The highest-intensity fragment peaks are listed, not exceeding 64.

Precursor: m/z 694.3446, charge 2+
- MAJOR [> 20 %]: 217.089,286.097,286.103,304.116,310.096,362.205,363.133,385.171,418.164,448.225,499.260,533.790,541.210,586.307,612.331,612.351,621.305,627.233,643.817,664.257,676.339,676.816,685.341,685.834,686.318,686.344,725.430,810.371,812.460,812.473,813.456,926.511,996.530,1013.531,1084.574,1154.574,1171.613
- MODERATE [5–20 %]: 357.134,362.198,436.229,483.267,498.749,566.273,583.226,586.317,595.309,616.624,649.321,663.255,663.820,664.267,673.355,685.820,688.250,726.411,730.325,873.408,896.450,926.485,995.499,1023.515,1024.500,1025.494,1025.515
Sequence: TDSASNSILHSQK (99%)
Modified residues: none | Chemical formula: C56H94N18O23 | Calculated mass: 1386.6739 Da | Protein match: Formate dehydrogenase subunit beta (NEF87_000179, A0ABY6HMU2) | Neutral mass: 1386.675 Da | Residues whose order the peaks leave open: S11-K13
What each peak is: 286.103: b3-18, 304.116: b3, 357.134: b4-18, 362.205: y3, 498.749: y9-17(2+), 499.260: y4, 533.790: y10-18(2+), 586.307: y11(2+), 595.309: y5-17, 612.351: y5, 643.817: y12(2+), 663.255: b7, 685.341: precursor-18(2+), 685.834: precursor-17(2+), 725.430: y6, 812.460: y7, 926.511: y8, 996.530: y9-17, 1013.531: y9, 1084.574: y10, 1154.574: y11-17, 1171.613: y11

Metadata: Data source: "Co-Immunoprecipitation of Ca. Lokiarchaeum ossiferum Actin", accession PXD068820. In terms of species, the sample is from Candidatus Lokiarchaeum ossiferum. Experimental condition: material: formaldehyde-crosslinked cell lysate; treatment: anti-Lokiactin antibody pull-down; extract: immunoprecipitation, on-bead digest. Digestion protease: trypsin. Run on timsTOF HT.